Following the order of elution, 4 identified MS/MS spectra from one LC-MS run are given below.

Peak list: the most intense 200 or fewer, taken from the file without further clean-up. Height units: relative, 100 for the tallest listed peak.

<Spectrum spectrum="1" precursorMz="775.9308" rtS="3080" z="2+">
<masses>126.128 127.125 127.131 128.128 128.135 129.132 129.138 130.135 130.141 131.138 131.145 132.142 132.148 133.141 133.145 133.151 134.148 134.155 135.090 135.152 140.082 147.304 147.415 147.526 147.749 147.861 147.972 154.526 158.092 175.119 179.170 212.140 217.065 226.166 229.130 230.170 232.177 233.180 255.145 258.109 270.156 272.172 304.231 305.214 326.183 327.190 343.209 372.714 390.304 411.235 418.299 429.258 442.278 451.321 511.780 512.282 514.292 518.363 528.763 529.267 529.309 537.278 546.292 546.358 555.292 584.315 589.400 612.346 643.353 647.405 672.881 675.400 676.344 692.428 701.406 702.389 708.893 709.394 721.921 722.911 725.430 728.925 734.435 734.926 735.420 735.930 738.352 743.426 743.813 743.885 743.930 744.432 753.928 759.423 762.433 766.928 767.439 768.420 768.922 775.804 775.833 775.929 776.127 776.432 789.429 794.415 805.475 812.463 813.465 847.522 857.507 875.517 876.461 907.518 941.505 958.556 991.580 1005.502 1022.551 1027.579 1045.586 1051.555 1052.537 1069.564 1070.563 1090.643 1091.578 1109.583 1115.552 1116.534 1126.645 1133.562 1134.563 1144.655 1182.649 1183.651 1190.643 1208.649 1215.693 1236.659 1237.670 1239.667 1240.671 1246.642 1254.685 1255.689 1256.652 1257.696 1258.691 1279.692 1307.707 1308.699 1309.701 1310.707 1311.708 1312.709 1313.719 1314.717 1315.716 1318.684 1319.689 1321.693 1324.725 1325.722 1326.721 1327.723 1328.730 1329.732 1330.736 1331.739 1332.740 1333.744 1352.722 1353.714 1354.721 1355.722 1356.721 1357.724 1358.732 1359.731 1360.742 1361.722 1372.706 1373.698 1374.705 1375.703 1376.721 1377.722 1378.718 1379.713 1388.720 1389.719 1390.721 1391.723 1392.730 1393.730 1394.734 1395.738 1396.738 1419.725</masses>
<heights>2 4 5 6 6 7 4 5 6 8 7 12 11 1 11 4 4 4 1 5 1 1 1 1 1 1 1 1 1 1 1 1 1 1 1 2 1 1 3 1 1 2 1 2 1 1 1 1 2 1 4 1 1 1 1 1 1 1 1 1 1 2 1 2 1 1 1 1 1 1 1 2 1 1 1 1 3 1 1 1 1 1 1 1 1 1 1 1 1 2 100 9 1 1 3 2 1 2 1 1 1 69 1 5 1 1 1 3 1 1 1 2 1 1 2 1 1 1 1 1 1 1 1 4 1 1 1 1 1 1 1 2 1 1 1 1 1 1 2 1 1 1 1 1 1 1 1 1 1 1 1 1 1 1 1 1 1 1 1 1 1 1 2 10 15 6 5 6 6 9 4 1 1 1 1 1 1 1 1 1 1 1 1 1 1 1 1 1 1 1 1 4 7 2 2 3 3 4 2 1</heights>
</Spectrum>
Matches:
1) (tmtpro)-LQESLM(ox)SVAPR | 90%
Peak annotations: 126.128: tag reporter; 127.125: tag reporter; 127.131: tag reporter; 128.128: tag reporter; 128.135: tag reporter; 129.132: tag reporter; 129.138: tag reporter; 130.135: tag reporter; 130.141: tag reporter; 131.138: tag reporter; 131.145: tag reporter; 132.142: tag reporter; 132.148: tag reporter; 133.141: tag reporter; 133.145: tag reporter; 133.151: tag reporter; 134.148: tag reporter; 134.155: tag reporter; 135.152: tag reporter; 158.092: y1-NH3; 175.119: y1; 255.145: y2-NH3; 272.172: y2; 305.214: whole tag; 326.183: y3-NH3; 343.209: y3; 390.304: a1; 418.299: b1; 442.278: y4; 518.363: a2; 529.309: y5; 546.358: b2; 612.346: y6-CH4SO; 647.405: a3; 675.400: b3; 676.344: y6; 725.430: y7-CH4SO; 734.435: a4; 743.930: precursor-CH4SO^2+; 744.432: precursor-CH4SO^2+ M+1; 762.433: b4; 766.928: precursor-H2O^2+; 775.929: precursor^2+; 776.432: precursor^2+ M+1; 789.429: y7; 812.463: y8-CH4SO; 813.465: y8-CH4SO M+1; 847.522: a5; 857.507: b5-H2O; 875.517: b5; 876.461: y8; 941.505: y9-CH4SO; 958.556: b6-CH4SO; 1005.502: y9; 1022.551: b6; 1045.586: b7-CH4SO; 1069.564: y10-CH4SO; 1070.563: y10-CH4SO M+1; 1091.578: b7-H2O; 1109.583: b7; 1115.552: y10-H2O; 1116.534: y10-NH3; 1133.562: y10; 1134.563: y10 M+1; 1144.655: b8-CH4SO; 1190.643: b8-H2O; 1208.649: b8; 1215.693: b9-CH4SO; 1279.692: b9

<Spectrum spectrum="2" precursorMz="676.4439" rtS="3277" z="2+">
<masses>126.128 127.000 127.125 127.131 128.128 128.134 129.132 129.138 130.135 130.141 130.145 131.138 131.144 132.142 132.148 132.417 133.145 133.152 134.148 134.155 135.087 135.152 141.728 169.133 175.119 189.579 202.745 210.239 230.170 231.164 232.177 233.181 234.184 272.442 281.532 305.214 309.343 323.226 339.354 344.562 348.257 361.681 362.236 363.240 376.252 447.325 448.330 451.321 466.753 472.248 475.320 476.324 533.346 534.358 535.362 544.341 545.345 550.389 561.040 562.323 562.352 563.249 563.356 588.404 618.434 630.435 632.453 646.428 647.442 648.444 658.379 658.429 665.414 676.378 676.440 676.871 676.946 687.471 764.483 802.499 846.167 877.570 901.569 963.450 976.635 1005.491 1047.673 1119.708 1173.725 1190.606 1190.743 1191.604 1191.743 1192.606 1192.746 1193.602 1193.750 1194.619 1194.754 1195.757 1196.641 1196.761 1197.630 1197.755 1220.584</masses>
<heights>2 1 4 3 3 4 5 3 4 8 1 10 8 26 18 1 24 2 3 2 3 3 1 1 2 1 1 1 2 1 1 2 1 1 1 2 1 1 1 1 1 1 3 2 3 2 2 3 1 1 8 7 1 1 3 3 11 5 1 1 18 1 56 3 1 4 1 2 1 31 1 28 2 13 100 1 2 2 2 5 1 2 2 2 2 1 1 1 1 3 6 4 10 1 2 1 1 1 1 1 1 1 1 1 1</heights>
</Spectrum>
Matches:
1) (tmtpro)-AVIVDVK(tmtpro) | 99%
Peak annotations: 126.128: tag reporter; 127.125: tag reporter; 127.131: tag reporter; 128.128: tag reporter; 128.134: tag reporter; 129.132: tag reporter; 129.138: tag reporter; 130.135: tag reporter; 130.141: tag reporter; 130.145: tag reporter; 131.138: tag reporter; 131.144: tag reporter; 132.142: tag reporter; 132.148: tag reporter; 133.145: tag reporter; 133.152: tag reporter; 134.148: tag reporter; 134.155: tag reporter; 135.152: tag reporter; 305.214: whole tag; 348.257: a1; 376.252: b1; 447.325: a2; 451.321: y1; 475.320: b2; 550.389: y2; 588.404: b3; 665.414: y3; 676.440: precursor^2+; 676.946: precursor^2+ M+1; 687.471: b4; 764.483: y4; 802.499: b5; 877.570: y5; 901.569: b6; 976.635: y6

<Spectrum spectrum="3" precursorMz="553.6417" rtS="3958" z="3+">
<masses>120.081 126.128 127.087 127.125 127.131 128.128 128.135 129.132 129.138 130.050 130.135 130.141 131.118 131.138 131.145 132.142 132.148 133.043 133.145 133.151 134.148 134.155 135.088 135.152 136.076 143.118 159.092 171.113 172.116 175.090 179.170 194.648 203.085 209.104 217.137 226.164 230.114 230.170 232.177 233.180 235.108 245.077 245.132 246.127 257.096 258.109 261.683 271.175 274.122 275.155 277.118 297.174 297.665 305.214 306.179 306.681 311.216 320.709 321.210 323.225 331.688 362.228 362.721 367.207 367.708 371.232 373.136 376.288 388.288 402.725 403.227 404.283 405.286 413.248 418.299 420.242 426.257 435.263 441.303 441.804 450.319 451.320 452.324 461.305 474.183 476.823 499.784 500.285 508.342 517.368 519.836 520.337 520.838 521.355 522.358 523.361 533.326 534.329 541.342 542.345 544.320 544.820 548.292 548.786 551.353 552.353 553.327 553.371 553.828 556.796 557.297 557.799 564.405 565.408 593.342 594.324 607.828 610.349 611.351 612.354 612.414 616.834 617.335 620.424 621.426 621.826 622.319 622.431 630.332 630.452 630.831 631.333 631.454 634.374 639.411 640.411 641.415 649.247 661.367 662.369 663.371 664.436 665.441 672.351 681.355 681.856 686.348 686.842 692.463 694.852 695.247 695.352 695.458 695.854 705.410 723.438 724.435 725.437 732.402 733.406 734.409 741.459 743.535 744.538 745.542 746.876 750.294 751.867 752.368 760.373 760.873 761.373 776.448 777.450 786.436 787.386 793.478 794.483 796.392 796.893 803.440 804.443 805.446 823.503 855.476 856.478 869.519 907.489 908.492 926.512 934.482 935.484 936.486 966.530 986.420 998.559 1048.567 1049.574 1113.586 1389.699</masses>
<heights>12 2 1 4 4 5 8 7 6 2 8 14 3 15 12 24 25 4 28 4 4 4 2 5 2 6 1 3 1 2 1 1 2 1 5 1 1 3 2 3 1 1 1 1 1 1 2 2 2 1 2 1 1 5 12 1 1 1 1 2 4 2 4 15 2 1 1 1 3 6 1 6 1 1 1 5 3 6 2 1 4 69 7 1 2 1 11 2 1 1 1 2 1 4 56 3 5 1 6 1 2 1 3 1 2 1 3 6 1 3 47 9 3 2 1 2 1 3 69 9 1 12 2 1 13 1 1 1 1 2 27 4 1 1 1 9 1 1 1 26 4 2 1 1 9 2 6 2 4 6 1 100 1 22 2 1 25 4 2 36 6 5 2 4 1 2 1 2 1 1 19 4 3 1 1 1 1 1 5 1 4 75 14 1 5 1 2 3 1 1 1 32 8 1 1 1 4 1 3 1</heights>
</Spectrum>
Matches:
1) (tmtpro)-DLEAAMLC(cam)K(tmtpro) | 99%
Peak annotations: 126.128: tag reporter; 127.125: tag reporter; 127.131: tag reporter; 128.128: tag reporter; 128.135: tag reporter; 129.132: tag reporter; 129.138: tag reporter; 130.135: tag reporter; 130.141: tag reporter; 131.138: tag reporter; 131.145: tag reporter; 132.142: tag reporter; 132.148: tag reporter; 133.043: immonium C(cam); 133.145: tag reporter; 133.151: tag reporter; 134.148: tag reporter; 134.155: tag reporter; 135.152: tag reporter; 175.090: int. AM-CO; 203.085: int. AM; 217.137: int. ML-CO; 226.164: y1^2+; 245.132: int. ML; 246.127: int. LC(cam)-CO; 274.122: int. LC(cam); 297.665: y2-NH3^2+; 305.214: whole tag; 306.179: y2^2+; 306.681: y2^2+ M+1; 362.721: y3^2+; 420.242: b1; 451.320: y1; 452.324: y1 M+1; 533.326: b2; 534.329: b2 M+1; 593.342: y2-H2O; 594.324: y2-NH3; 611.351: y2; 612.354: y2 M+1; 634.374: a3; 662.369: b3; 663.371: b3 M+1; 705.410: a4; 724.435: y3; 725.437: y3 M+1; 733.406: b4; 734.409: b4 M+1; 776.448: a5; 777.450: a5 M+1; 786.436: b5-H2O; 804.443: b5; 805.446: b5 M+1; 855.476: y4; 856.478: y4 M+1; 907.489: a6; 908.492: a6 M+1; 926.512: y5; 935.484: b6; 936.486: b6 M+1; 1048.567: b7; 1049.574: b7 M+1

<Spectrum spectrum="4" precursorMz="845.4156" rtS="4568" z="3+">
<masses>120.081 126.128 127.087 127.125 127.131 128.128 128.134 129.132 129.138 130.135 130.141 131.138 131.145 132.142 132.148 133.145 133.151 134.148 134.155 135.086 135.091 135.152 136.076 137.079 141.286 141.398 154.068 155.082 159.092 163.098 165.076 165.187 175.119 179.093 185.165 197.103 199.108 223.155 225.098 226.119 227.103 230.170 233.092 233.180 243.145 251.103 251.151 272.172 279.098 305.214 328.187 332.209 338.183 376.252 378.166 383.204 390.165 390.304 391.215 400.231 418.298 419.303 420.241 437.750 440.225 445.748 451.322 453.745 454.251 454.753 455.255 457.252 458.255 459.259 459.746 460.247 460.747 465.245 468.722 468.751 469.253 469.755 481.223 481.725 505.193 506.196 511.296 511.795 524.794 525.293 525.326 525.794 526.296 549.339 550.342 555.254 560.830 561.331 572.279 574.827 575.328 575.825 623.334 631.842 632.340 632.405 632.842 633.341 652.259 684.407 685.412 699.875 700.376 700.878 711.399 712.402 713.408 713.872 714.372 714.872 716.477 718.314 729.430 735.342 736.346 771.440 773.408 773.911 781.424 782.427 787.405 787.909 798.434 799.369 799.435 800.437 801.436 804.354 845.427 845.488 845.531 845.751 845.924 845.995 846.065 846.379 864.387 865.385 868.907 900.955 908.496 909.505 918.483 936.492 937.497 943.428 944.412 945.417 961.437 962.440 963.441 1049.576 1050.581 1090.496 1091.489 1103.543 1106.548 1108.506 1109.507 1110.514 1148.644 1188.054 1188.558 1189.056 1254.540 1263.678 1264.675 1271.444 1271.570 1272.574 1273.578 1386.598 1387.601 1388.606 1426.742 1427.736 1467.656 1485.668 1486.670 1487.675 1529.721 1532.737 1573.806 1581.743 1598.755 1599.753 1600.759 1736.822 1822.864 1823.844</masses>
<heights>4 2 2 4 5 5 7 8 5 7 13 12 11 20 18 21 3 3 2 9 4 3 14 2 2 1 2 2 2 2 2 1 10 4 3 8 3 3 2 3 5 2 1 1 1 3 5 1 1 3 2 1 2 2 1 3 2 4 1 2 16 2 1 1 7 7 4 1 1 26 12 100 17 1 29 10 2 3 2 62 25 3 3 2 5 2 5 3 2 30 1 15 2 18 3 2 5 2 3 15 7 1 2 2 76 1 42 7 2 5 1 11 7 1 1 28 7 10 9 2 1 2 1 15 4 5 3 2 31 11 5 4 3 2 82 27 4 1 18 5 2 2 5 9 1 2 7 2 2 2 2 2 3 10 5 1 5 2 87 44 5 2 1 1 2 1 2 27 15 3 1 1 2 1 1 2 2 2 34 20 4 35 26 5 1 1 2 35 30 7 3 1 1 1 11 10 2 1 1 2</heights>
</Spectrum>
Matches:
1) (tmtpro)-IMYSHLVDYFPEYDGPQR | 99%
Peak annotations: 120.081: immonium F; 126.128: tag reporter; 127.087: int. GP-CO; 127.125: tag reporter; 127.131: tag reporter; 128.128: tag reporter; 128.134: tag reporter; 129.132: tag reporter; 129.138: tag reporter; 130.135: tag reporter; 130.141: tag reporter; 131.138: tag reporter; 131.145: tag reporter; 132.142: tag reporter; 132.148: tag reporter; 133.145: tag reporter; 133.151: tag reporter; 134.148: tag reporter; 134.155: tag reporter; 135.152: tag reporter; 136.076: immonium Y; 137.079: immonium Y M+1; 155.082: int. GP; 175.119: y1; 197.103: int. SH-CO; 199.108: int. PE-CO; 223.155: int. HL-CO; 225.098: int. SH; 226.119: int. PQ; 227.103: int. PE; 233.092: int. YS-H2O; 251.103: int. YS; 251.151: int. HL; 279.098: int. DY; 305.214: whole tag; 328.187: int. LVD; 338.183: int. SHL; 378.166: int. VDY; 383.204: y3-NH3; 390.165: int. PEY; 390.304: a1; 400.231: y3; 418.298: b1; 419.303: b1 M+1; 440.225: y4-NH3; 457.252: y4; 458.255: y4 M+1; 459.259: y4 M+2; 459.746: b5-H2O^2+; 460.247: b5-H2O^2+ M+1; 460.747: b5-H2O^2+ M+2; 465.245: int. HLVD; 468.751: b5^2+; 469.253: b5^2+ M+1; 469.755: b5^2+ M+2; 481.223: y8^2+; 481.725: y8^2+ M+1; 505.193: int. PEYD; 506.196: int. PEYD M+1; 525.293: b6^2+; 525.794: b6^2+ M+1; 526.296: b6^2+ M+2; 549.339: b2; 550.342: b2 M+1; 555.254: y5-NH3; 572.279: y5; 574.827: b7^2+; 575.328: b7^2+ M+1; 575.825: b7^2+ M+2; 623.334: b8-H2O^2+; 632.340: b8^2+; 632.842: b8^2+ M+1; 633.341: b8^2+ M+2; 684.407: a3; 685.412: a3 M+1; 712.402: b3; 713.408: b3 M+1; 713.872: b9^2+; 714.372: b9^2+ M+1; 714.872: b9^2+ M+2; 718.314: y6-NH3; 735.342: y6; 736.346: y6 M+1; 771.440: a4; 781.424: b4-H2O; 782.427: b4-H2O M+1; 787.405: b10^2+; 787.909: b10^2+ M+1; 799.435: b4; 800.437: b4 M+1; 801.436: b4 M+2; 864.387: y7; 865.385: y7 M+1; 908.496: a5; 909.505: a5 M+1; 918.483: b5-H2O; 936.492: b5; 937.497: b5 M+1; 943.428: y8-H2O; 944.412: y8-NH3; 945.417: y8-NH3 M+1; 961.437: y8; 962.440: y8 M+1; 963.441: y8 M+2; 1049.576: b6; 1050.581: b6 M+1; 1090.496: y9-H2O; 1091.489: y9-NH3; 1108.506: y9; 1109.507: y9 M+1; 1110.514: y9 M+2; 1148.644: b7; 1254.540: y10-NH3; 1263.678: b8; 1264.675: b8 M+1; 1271.570: y10; 1272.574: y10 M+1; 1273.578: y10 M+2; 1386.598: y11; 1387.601: y11 M+1; 1388.606: y11 M+2; 1426.742: b9; 1427.736: b9 M+1; 1467.656: y12-H2O; 1485.668: y12; 1486.670: y12 M+1; 1487.675: y12 M+2; 1573.806: b10; 1598.755: y13; 1599.753: y13 M+1; 1600.759: y13 M+2

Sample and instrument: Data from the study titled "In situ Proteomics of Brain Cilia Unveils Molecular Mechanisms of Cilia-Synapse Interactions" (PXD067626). organism=Mus musculus. The sample: extract: streptavidin-enriched biotinylated proteins; fraction: fraction 6. Protease used: trypsin. Note that fragmentation was by HCD.